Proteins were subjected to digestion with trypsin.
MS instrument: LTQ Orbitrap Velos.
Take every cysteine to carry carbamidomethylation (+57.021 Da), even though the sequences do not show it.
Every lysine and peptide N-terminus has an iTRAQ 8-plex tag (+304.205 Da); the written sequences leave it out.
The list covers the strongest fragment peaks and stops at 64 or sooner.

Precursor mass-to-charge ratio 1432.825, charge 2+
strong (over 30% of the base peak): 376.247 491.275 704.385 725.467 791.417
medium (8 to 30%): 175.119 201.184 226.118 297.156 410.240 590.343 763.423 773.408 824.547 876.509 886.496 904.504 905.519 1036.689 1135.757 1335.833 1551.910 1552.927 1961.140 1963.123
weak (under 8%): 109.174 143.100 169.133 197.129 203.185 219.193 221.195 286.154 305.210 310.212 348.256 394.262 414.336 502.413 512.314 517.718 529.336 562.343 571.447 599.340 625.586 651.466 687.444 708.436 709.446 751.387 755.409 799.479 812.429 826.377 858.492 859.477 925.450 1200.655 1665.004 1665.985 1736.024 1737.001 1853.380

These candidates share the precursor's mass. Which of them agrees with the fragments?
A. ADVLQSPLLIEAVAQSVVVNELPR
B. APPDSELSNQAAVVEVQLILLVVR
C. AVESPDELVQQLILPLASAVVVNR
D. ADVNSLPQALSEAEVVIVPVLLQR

(D)

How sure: 99%
Peak identities:
169.133,internal VP-CO
175.119,y1
197.129,internal VP
226.118,internal PQ
286.154,y2-NH3
297.156,internal PQA
305.210,whole tag
310.212,internal IVP
348.256,a1
376.247,b1
410.240,internal LPQA
491.275,b2
512.314,y4-NH3
529.336,y4
562.343,a3
590.343,b3
704.385,b4
708.436,y6-NH3
725.467,y6
763.423,a5
773.408,b5-H2O
791.417,b5
824.547,y7
876.509,a6
886.496,b6-H2O
904.504,b6
1036.689,y9
1135.757,y10
1200.655,b9
1335.833,y12
1551.910,y14
1665.004,y15
1736.024,y16
1961.140,y18